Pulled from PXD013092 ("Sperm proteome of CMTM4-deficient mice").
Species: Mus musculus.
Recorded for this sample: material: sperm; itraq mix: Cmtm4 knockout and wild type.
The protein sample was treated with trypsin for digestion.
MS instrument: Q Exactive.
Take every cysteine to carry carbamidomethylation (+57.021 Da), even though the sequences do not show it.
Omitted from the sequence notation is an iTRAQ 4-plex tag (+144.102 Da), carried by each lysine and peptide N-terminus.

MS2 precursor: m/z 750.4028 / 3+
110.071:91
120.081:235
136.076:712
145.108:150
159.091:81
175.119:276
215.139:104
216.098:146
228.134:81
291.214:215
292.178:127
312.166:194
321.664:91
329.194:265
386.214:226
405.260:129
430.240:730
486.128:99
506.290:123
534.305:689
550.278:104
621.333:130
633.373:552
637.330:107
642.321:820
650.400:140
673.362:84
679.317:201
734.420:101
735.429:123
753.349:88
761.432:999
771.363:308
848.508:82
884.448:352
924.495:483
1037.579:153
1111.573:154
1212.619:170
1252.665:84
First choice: FLEVQYLTGGLIEPDTPGR (very strong)
Mods: only the fixed ones; Formula: C100[13C]3H161N24[15N]O31; Calculated mass: 2248.1861 Da; Precursor mass error: +0.2 ppm; Cleavages seen: 15 of 18; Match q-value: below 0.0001; From protein: Plectin (Plec, Q9QXS1); Residues: 4531-4549; Species: Mus musculus
What each peak is:
110.071:91 <?>
120.081:235 <F immonium>
136.076:712 <Y immonium>
145.108:150 <intact tag>
159.091:81 <?>
175.119:276 <y1>
215.139:104 <int. LT>
216.098:146 <int. TGG>
228.134:81 <int. VQ>
291.214:215 <?>
292.178:127 <b1>
312.166:194 <y3-NH3>
321.664:91 <y6++>
329.194:265 <y3>
386.214:226 <?>
405.260:129 <b2>
430.240:730 <y4>
486.128:99 <?>
506.290:123 <?>
534.305:689 <b3>
550.278:104 <?>
621.333:130 <?>
633.373:552 <b4>
637.330:107 <?>
642.321:820 <y6>
650.400:140 <?>
673.362:84 <?>
679.317:201 <?>
734.420:101 <?>
735.429:123 <?>
753.349:88 <y7-H2O>
761.432:999 <b5>
771.363:308 <y7>
848.508:82 <?>
884.448:352 <y8>
924.495:483 <b6>
1037.579:153 <b7>
1111.573:154 <y11>
1212.619:170 <y12>
1252.665:84 <b10>